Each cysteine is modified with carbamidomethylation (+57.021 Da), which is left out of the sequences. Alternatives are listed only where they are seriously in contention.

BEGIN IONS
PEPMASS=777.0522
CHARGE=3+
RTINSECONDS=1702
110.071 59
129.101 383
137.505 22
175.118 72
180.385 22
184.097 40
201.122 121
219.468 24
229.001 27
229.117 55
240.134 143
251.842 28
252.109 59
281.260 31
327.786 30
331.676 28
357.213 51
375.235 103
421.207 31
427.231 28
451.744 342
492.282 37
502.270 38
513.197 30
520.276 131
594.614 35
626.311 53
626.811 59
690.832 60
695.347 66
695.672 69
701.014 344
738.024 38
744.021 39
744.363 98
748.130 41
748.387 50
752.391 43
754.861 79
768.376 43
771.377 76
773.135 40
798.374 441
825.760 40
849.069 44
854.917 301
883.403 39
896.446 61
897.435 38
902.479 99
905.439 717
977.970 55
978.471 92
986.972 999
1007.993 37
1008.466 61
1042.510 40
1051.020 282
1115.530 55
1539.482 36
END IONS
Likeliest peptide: VEKYTISQEAYDQRQDTVR
Assignment confidence: confident, 99%
Mods: none; Protein: Tubulin-folding cofactor B (TBCB, Q99426); Neutral mass: 2328.135 Da; Order taken from the database: A10-D12, Q13-D16, T17-V18
Peak identities:
175.118  y1
375.235  y3
902.479  y7
451.744  y7++
626.311  y10++
690.832  y11++
754.861  y12++
798.374  y13++
854.917  y14++
905.439  y15++
986.972  y16++
1051.020  y17++
701.014  y17+++
1115.530  y18++
229.117  b2
357.213  b3
520.276  b4
1042.510  y17-NH3++
502.270  b4-H2O
201.122  a2
492.282  a4
771.377  prec-NH3+++
421.207  int. EKY
626.811  y10++ M+1

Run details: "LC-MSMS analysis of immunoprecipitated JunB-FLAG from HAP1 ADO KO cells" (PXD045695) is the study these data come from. Material from Homo sapiens was analysed. Digested with trypsin. Instrument: Orbitrap Eclipse (fragmentation by HCD).